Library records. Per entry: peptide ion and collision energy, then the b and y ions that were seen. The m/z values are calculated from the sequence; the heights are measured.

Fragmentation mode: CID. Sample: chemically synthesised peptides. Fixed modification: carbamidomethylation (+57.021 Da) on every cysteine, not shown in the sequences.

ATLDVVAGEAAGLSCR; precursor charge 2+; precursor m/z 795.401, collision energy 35
mz = 286.176 i = 1 annotation = b3
mz = 335.150 i = 14 annotation = y2
mz = 401.203 i = 5 annotation = b4
mz = 422.182 i = 67 annotation = y3
mz = 496.235 i = 2 annotation = y10²⁺
mz = 500.271 i = 11 annotation = b5
mz = 535.266 i = 22 annotation = y4
mz = 545.769 i = 5 annotation = y11²⁺
mz = 592.287 i = 100 annotation = y5
mz = 595.303 i = 2 annotation = y12²⁺
mz = 599.340 i = 25 annotation = b6
mz = 652.817 i = 24 annotation = y13²⁺
mz = 663.324 i = 53 annotation = y6
mz = 670.377 i = 27 annotation = b7
mz = 709.359 i = 8 annotation = y14²⁺
mz = 727.398 i = 16 annotation = b8
mz = 734.361 i = 40 annotation = y7
mz = 759.883 i = 10 annotation = y15²⁺
mz = 856.441 i = 14 annotation = b9
mz = 863.404 i = 22 annotation = y8
mz = 920.425 i = 76 annotation = y9
mz = 927.478 i = 30 annotation = b10
mz = 991.463 i = 60 annotation = y10
mz = 998.515 i = 53 annotation = b11
mz = 1055.537 i = 16 annotation = b12
mz = 1090.531 i = 29 annotation = y11
mz = 1168.621 i = 46 annotation = b13
mz = 1189.599 i = 12 annotation = y12
mz = 1255.653 i = 16 annotation = b14
mz = 1304.626 i = 2 annotation = y13
mz = 1415.683 i = 6 annotation = b15

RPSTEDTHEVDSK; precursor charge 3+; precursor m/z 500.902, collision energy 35
mz = 171.100 i = 1 annotation = b3²⁺
mz = 234.145 i = 36 annotation = y2
mz = 254.161 i = 4 annotation = b2
mz = 357.674 i = 2 annotation = y6²⁺
mz = 408.198 i = 19 annotation = y7²⁺
mz = 448.240 i = 4 annotation = y4
mz = 462.712 i = 5 annotation = b8²⁺
mz = 465.712 i = 1 annotation = y8²⁺
mz = 527.233 i = 11 annotation = b9²⁺
mz = 571.283 i = 2 annotation = b5
mz = 577.283 i = 12 annotation = y5
mz = 624.273 i = 4 annotation = y11²⁺
mz = 634.281 i = 100 annotation = b11²⁺
mz = 672.799 i = 2 annotation = y12²⁺
mz = 677.797 i = 3 annotation = b12²⁺
mz = 686.310 i = 28 annotation = b6
mz = 787.358 i = 3 annotation = b7

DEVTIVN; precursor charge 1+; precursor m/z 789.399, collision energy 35
mz = 245.077 i = 2 annotation = b2
mz = 344.145 i = 4 annotation = b3
mz = 345.213 i = 3 annotation = y3
mz = 445.193 i = 4 annotation = b4
mz = 446.261 i = 4 annotation = y4
mz = 545.329 i = 6 annotation = y5
mz = 558.277 i = 43 annotation = b5
mz = 657.345 i = 100 annotation = b6
mz = 674.372 i = 10 annotation = y6

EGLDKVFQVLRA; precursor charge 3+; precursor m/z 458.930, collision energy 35
mz = 187.071 i = 1 annotation = b2
mz = 229.658 i = 21 annotation = y4²⁺
mz = 246.156 i = 11 annotation = y2
mz = 293.687 i = 30 annotation = y5²⁺
mz = 359.240 i = 100 annotation = y3
mz = 367.221 i = 62 annotation = y6²⁺
mz = 395.211 i = 13 annotation = b7²⁺
mz = 415.182 i = 4 annotation = b4
mz = 416.756 i = 7 annotation = y7²⁺
mz = 480.803 i = 33 annotation = y8²⁺
mz = 508.774 i = 2 annotation = b9²⁺
mz = 538.317 i = 18 annotation = y9²⁺
mz = 543.277 i = 1 annotation = b5
mz = 586.367 i = 53 annotation = y5
mz = 594.859 i = 8 annotation = y10²⁺
mz = 623.369 i = 3 annotation = y11²⁺
mz = 733.436 i = 3 annotation = y6
mz = 789.414 i = 2 annotation = b7

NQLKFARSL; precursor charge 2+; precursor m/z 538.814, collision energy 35
mz = 219.134 i = 2 annotation = y2
mz = 243.109 i = 44 annotation = b2
mz = 356.193 i = 39 annotation = b3
mz = 361.221 i = 2 annotation = y6²⁺
mz = 375.235 i = 11 annotation = y3
mz = 417.763 i = 8 annotation = y7²⁺
mz = 429.751 i = 21 annotation = b7²⁺
mz = 446.272 i = 30 annotation = y4
mz = 473.267 i = 30 annotation = b8²⁺
mz = 481.793 i = 33 annotation = y8²⁺
mz = 484.288 i = 3 annotation = b4
mz = 593.341 i = 100 annotation = y5
mz = 631.356 i = 7 annotation = b5
mz = 702.393 i = 2 annotation = b6
mz = 721.436 i = 79 annotation = y6
mz = 834.520 i = 59 annotation = y7